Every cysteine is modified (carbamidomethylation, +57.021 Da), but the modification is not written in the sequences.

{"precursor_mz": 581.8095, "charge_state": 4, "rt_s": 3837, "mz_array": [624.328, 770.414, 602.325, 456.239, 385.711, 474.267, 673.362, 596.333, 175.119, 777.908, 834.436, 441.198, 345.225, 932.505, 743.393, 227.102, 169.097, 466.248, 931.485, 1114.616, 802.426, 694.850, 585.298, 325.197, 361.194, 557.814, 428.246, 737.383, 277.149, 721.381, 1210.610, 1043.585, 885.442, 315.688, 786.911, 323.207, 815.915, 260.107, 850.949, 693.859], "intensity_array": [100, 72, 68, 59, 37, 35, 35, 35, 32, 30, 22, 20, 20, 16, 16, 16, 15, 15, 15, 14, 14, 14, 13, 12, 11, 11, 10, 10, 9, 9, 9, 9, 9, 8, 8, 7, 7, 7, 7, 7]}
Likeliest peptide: RPAMPAPPPKAPEVDPAQEAVR - 0.99
PTMs: none; Calculated mass: 2323.2107 Da; Explained intensity: 83%; Protein: Type-4 uracil-DNA glycosylase (udgA, Q5LX74); Position in protein: 53-74; Protein's organism: Ruegeria pomeroyi; Precursor neutral mass: 2323.209 Da; Stretches of unproven order: R1-A3, P8-K10, P12-V14, A20-V21
Peak assignments:
* 175.119 = y1
* 345.225 = y3
* 474.267 = y4
* 602.325 = y5
* 673.362 = y6
* 770.414 = y7
* 385.711 = y7 2+
* 885.442 = y8
* 1210.610 = y11
* 802.426 = y15 2+
* 850.949 = y16 2+
* 325.197 = b3
* 456.239 = b4
* 277.149 = b5 2+
* 624.328 = b6
* 721.381 = b7
* 361.194 = b7 2+
* 1043.585 = b10
* 1114.616 = b11
* 557.814 = b11 2+
* 777.908 = b15 2+
* 585.298 = y5-NH3
* 428.246 = a4
* 596.333 = a6
* 169.097 = internal PA
* 227.102 = internal PE
* 323.207 = internal PPK
* 441.198 = internal PEVD

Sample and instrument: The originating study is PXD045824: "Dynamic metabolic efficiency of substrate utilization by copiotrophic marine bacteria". Species listed for the study: Alteromonas macleodii and Ruegeria pomeroyi DSS-3. Digestion enzyme: trypsin. Acquired on Orbitrap Fusion.